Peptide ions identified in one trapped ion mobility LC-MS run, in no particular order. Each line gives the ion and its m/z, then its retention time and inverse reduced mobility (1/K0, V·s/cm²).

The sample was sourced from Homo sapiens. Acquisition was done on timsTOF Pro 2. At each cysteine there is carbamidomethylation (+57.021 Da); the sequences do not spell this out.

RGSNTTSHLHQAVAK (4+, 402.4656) RT 11.9 min; 1/K0 = 0.729
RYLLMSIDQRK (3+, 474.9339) RT 26.6 min; 1/K0 = 0.786
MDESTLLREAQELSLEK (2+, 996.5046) RT 41.6 min; 1/K0 = 1.222
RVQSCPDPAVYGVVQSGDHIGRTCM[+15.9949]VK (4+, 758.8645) RT 26.4 min; 1/K0 = 0.976
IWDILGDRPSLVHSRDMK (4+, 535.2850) RT 32.9 min; 1/K0 = 0.835
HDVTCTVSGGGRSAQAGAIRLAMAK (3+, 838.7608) RT 25.5 min; 1/K0 = 1.069
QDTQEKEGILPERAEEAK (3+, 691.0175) RT 20.9 min; 1/K0 = 0.954
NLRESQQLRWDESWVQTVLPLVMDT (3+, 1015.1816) RT 53.7 min; 1/K0 = 1.004
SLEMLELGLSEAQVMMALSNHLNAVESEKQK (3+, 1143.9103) RT 53.4 min; 1/K0 = 1.218
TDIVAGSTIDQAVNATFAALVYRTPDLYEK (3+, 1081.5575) RT 53.1 min; 1/K0 = 1.224
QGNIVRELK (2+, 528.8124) RT 20.3 min; 1/K0 = 0.850
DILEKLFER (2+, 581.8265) RT 42.1 min; 1/K0 = 0.867
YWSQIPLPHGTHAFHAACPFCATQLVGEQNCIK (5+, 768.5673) RT 37.0 min; 1/K0 = 1.031
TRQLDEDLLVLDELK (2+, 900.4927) RT 40.7 min; 1/K0 = 1.092
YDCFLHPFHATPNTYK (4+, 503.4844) RT 29.6 min; 1/K0 = 0.806
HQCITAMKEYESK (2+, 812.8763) RT 19.3 min; 1/K0 = 1.003
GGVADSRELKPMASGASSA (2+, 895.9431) RT 22.7 min; 1/K0 = 1.101
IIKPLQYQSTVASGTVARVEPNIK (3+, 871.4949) RT 31.6 min; 1/K0 = 1.084
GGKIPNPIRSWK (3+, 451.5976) RT 25.1 min; 1/K0 = 0.795
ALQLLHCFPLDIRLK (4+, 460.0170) RT 41.7 min; 1/K0 = 0.760
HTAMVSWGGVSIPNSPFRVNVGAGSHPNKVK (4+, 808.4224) RT 33.9 min; 1/K0 = 1.065
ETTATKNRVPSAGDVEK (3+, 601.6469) RT 17.1 min; 1/K0 = 0.835
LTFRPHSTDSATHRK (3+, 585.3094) RT 14.5 min; 1/K0 = 0.838